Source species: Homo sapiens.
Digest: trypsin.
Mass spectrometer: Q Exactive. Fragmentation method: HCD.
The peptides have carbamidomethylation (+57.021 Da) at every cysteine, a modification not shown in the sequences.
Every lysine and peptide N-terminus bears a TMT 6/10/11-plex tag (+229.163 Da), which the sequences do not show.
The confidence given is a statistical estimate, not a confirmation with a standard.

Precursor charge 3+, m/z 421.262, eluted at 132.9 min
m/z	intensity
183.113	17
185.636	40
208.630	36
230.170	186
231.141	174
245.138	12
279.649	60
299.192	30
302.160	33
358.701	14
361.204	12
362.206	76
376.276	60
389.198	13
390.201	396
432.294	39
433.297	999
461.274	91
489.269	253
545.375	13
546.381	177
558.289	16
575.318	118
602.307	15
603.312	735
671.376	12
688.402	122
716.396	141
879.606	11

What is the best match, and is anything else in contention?
CVNLIGK
Conf.: 99%

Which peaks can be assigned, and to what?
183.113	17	?
185.636	40	?
208.630	36	?
230.170	186	intact tag
231.141	174	?
245.138	12	?
279.649	60	?
299.192	30	?
302.160	33	?
358.701	14	?
361.204	12	?
362.206	76	a1
376.276	60	y1
389.198	13	?
390.201	396	b1
432.294	39	?
433.297	999	y2
461.274	91	a2
489.269	253	b2
545.375	13	?
546.381	177	y3
558.289	16	?
575.318	118	a3
602.307	15	?
603.312	735	b3
671.376	12	?
688.402	122	a4
716.396	141	b4
879.606	11	?